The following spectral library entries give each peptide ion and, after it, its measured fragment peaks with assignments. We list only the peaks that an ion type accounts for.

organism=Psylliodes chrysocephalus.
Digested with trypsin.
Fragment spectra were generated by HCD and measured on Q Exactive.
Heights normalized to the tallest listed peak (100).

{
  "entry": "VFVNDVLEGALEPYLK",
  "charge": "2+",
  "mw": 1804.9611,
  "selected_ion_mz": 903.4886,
  "m_z": [129.102, 130.086, 136.076, 147.113, 157.134, 185.129, 187.071, 214.118, 219.149, 230.077, 247.144, 260.197, 261.123, 314.171, 329.145, 346.213, 361.185, 374.207, 428.214, 442.227, 476.213, 520.313, 547.288, 557.269, 558.258, 575.282, 649.356, 657.331, 674.355, 762.440, 833.480, 890.499, 1001.527, 1019.541, 1132.625, 1231.693, 1346.716, 1460.763, 1559.826],
  "rel_int": [8, 6, 13, 9, 5, 8, 8, 7, 52, 8, 78, 13, 11, 5, 41, 12, 6, 9, 12, 5, 14, 100, 5, 6, 12, 23, 13, 6, 5, 10, 7, 38, 5, 32, 50, 11, 10, 19, 9],
  "ann": ["y1-H2O+", "y1-NH3+", "Imm-Y", "y1+", "int(AL-CO)", "int(AL)", "int(EG)", "int(VN)", "a2+", "int(ND)", "b2+", "y2+", "int(PY)", "int(ALE)", "int(VND)", "b3+", "int(FVN)", "int(PYL)", "int(VNDV)", "int(NDVL)", "int(FVND)", "y4+", "a5+", "b5-H2O+", "b5-NH3+", "b5+", "y5+", "b6-NH3+", "b6+", "y6+", "y7+", "y8+", "y9-H2O+", "y9+", "y10+", "y11+", "y12+", "y13+", "y14+"]
}
ID confidence: secure, 99%

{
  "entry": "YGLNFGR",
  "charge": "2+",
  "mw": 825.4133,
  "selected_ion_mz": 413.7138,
  "m_z": [86.097, 120.081, 136.076, 143.118, 158.092, 171.113, 175.119, 193.097, 221.092, 228.134, 232.140, 295.158, 362.182, 379.207, 404.710, 405.200, 476.230, 493.252, 606.337, 663.356],
  "rel_int": [48, 27, 100, 13, 2, 4, 6, 9, 15, 2, 6, 1, 2, 9, 4, 6, 3, 19, 9, 19],
  "ann": ["Imm-L/I", "Imm-F", "Imm-Y", "int(GL-CO)", "y1-NH3+", "int(GL)", "y1+", "a2+", "b2+", "int(LN)", "y2+", "y5-NH3++", "y3-NH3+", "y3+", "p-H2O++", "p-NH3++", "y4-NH3+", "y4+", "y5+", "y6+"]
}
ID confidence: secure, 99%

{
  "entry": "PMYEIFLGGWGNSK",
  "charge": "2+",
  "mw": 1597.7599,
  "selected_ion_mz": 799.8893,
  "m_z": [120.081, 129.102, 130.086, 136.076, 147.113, 159.091, 201.105, 228.134, 229.100, 234.145, 243.134, 261.161, 293.113, 348.188, 392.164, 405.209, 406.199, 424.154, 493.210, 521.206, 591.287, 606.293, 634.290, 648.309, 688.310, 705.331, 781.353, 818.415, 948.457, 965.484, 1078.567, 1207.610, 1370.673, 1501.716],
  "rel_int": [20, 17, 7, 22, 9, 17, 97, 7, 100, 11, 8, 7, 29, 12, 43, 31, 16, 12, 15, 90, 17, 13, 27, 23, 8, 87, 15, 50, 6, 88, 39, 24, 48, 14],
  "ann": ["Imm-F", "y1-H2O+", "y1-NH3+", "Imm-Y", "y1+", "Imm-W", "a2+", "int(LGG)", "b2+", "y2+", "int(EI)", "int(IF)", "int(YE)", "y3+", "b3+", "y4+", "int(YEI)", "int(MYE)", "a4+", "b4+", "y5+", "a5+", "b5+", "y6+", "y7-NH3+", "y7+", "b6+", "y8+", "y9-NH3+", "y9+", "y10+", "y11+", "y12+", "y13+"]
}
ID confidence: secure, 99%

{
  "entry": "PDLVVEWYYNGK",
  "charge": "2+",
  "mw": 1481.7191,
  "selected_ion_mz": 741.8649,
  "m_z": [102.056, 129.102, 136.076, 147.113, 159.092, 185.092, 213.087, 318.177, 326.171, 397.242, 425.242, 481.240, 830.382, 1058.493],
  "rel_int": [28, 72, 100, 23, 65, 20, 77, 18, 84, 18, 25, 20, 18, 35],
  "ann": ["Imm-E", "y1-H2O+", "Imm-Y", "y1+", "Imm-W", "a2+", "b2+", "y3+", "b3+", "a4+", "b4+", "y4+", "y6+", "y8+"]
}
ID confidence: secure, 99%